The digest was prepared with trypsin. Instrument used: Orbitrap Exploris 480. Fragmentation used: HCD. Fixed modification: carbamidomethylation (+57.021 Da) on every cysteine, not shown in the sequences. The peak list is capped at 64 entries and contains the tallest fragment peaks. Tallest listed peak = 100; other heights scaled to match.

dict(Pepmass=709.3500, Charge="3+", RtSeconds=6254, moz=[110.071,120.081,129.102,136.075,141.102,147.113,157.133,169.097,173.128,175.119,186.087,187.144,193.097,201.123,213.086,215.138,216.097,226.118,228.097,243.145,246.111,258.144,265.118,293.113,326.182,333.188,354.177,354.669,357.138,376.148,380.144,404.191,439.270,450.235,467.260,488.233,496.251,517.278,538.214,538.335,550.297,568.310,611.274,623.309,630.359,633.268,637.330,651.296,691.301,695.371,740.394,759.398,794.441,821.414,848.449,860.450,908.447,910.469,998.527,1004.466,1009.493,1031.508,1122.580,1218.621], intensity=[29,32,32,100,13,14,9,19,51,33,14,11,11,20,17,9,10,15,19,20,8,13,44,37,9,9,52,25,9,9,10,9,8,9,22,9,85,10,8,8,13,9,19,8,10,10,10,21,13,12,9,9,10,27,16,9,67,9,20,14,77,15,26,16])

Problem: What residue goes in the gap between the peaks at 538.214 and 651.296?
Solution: The distance between the peaks is 113.082, which fits the residue mass of leucine or isoleucine (L/I), 113.084.

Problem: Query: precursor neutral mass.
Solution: 2125.028 Da; that is (m/z − 1.00728) times 3.

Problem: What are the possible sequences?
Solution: YESSALPAGQLTSLPDYASR
Reliability: 99%

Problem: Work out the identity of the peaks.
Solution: 136.075 -> Y immonium; 141.102 -> int(PA-CO); 169.097 -> int(PA); 173.128 -> int(SL-CO); 175.119 -> y1; 186.087 -> int(GQ); 187.144 -> int(LT-CO); 201.123 -> int(SL); 213.086 -> int(PD); 215.138 -> int(LT); 226.118 -> int(PAG); 265.118 -> a2; 293.113 -> b2; 333.188 -> y3; 354.177 -> int(PAGQ); 354.669 -> y6++; 376.148 -> int(PDY); 380.144 -> b3; 467.260 -> int(PAGQL); 496.251 -> y4; 538.214 -> b5; 568.310 -> int(PAGQLT); 611.274 -> y5; 651.296 -> b6; 691.301 -> y6-NH3; 821.414 -> y7; 908.447 -> y8; 1004.466 -> b10; 1009.493 -> y9; 1122.580 -> y10

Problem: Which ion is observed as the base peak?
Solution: At m/z 136.075: Y immonium, corresponding to the immonium ion of tyrosine.